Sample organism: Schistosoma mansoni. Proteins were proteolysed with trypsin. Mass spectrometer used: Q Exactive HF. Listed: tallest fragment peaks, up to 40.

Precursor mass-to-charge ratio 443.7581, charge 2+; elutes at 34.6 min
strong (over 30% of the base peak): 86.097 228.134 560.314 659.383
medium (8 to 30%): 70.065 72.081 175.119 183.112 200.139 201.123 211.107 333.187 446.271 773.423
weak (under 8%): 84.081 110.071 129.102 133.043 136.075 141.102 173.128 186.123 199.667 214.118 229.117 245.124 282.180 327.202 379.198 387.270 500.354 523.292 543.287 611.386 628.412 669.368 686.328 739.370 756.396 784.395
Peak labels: 175.119 y1 | 333.187 y3 | 446.271 y4 | 560.314 y5 | 659.383 y6 | 773.423 y7 | 228.134 b2 | 327.202 b3 | 245.124 y2-NH3 | 543.287 y5-NH3 | 756.396 y7-NH3 | 211.107 b2-NH3 | 200.139 a2 | 186.123 int. NV-CO | 214.118 int. NV | 72.081 immonium V | 86.097 immonium L/I
Assignment: LNVNIASR (prob. 99%)
Formula: C37H67N13O12; Calculated mass: 885.5032 Da; Share of listed intensity explained: 75%; Bond coverage: 6 of 7; Protein match: Putative programmed cell death 6-interacting protein (A0A3Q0KIV9); Protein positions: 78-85; Protein's organism: Schistosoma mansoni; Neutral mass: 885.502 Da